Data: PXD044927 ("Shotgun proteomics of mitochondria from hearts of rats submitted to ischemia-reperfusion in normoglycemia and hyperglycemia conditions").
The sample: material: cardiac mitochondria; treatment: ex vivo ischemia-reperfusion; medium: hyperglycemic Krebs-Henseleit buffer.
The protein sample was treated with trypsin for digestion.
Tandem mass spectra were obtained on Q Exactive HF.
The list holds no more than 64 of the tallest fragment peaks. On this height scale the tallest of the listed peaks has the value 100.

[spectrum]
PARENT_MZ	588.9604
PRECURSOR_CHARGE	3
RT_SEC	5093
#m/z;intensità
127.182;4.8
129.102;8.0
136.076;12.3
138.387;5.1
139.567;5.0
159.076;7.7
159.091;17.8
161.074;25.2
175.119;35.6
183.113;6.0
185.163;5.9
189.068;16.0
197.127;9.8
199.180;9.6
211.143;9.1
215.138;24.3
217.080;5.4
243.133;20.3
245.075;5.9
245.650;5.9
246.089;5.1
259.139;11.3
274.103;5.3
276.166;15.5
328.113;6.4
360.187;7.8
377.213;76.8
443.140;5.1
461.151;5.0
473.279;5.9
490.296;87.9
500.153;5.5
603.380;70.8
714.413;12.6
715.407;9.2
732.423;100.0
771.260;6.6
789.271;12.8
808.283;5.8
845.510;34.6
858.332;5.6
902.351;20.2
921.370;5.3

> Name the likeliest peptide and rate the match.
GMGTDEDTLIEILTTR (0.99)

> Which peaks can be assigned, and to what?
y1 at 175.119; y2 at 276.166; y3 at 377.213; y4 at 490.296; y4²⁺ at 245.650; y5 at 603.380; y6 at 732.423; y7 at 845.510; b2 at 189.068; b3 at 246.089; y2-NH3 at 259.139; y3-NH3 at 360.187; y6-H2O at 714.413; b8-H2O at 789.271; b9-H2O at 902.351; a2 at 161.074; GT internal at 159.076; TL-H2O internal at 197.127; TL internal at 215.138; TD internal at 217.080; IE internal at 243.133; DE internal at 245.075; GTD internal at 274.103; TDED internal at 461.151

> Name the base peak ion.
The m/z 732.423 peak is y6, meaning the last 6 residues (EILTTR), charge 1+.